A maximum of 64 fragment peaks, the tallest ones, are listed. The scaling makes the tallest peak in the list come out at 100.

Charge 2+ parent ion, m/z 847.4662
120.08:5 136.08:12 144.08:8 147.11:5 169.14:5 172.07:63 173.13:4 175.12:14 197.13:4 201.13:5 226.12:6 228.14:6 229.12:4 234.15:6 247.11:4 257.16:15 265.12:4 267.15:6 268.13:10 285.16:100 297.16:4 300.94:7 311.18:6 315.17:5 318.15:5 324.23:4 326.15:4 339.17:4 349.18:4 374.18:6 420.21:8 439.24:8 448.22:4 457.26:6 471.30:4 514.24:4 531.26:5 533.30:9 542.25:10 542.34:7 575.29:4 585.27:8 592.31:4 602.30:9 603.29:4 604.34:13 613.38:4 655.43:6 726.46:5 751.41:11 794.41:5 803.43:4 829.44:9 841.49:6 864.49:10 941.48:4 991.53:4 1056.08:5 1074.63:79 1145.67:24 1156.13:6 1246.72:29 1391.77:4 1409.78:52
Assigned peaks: 147.11 (y1 +K) | 234.15 (y2 +S) | 349.18 (y3 +D) | 420.21 (y4 +A) | 533.30 (y5 +L) | 604.34 (y6 +A) | 751.41 (y7 +F) | 864.49 (y8 +L) | 1074.63 (y10 +PI) | 1145.67 (y11 +A) | 1246.72 (y12 +T) | 1409.78 (y13 +Y) | 172.07 (b2 +NG) | 285.16 (b3 +I) | 448.22 (b4 +Y) | 1391.77 (y13-H2O) | 267.15 (b3-H2O) | 268.13 (b3-NH3) | 531.26 (b5-H2O) | 602.30 (b6-H2O) | 144.08 (a2) | 257.16 (a3) | 247.11 (YT-H2O internal) | 265.12 (YT internal) | 324.23 (PIL internal) | 471.30 (PILF internal) | 542.34 (PILFA internal) | 120.08 (imm. F) | 136.08 (imm. Y)
Interpretation: NGIYTAPILFALADSK
ID confidence: high, 90%
Modifications: none
Mass error: +5.4 ppm
Bond coverage: 13 of 15

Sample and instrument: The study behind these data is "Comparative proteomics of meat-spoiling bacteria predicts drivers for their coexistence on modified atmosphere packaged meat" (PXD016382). Sample conditions: material: bacterial cells; medium: meat simulation medium; time: exponential growth phase. Digestion protease: trypsin. Instrument: Q Exactive HF-X (fragmentation by HCD).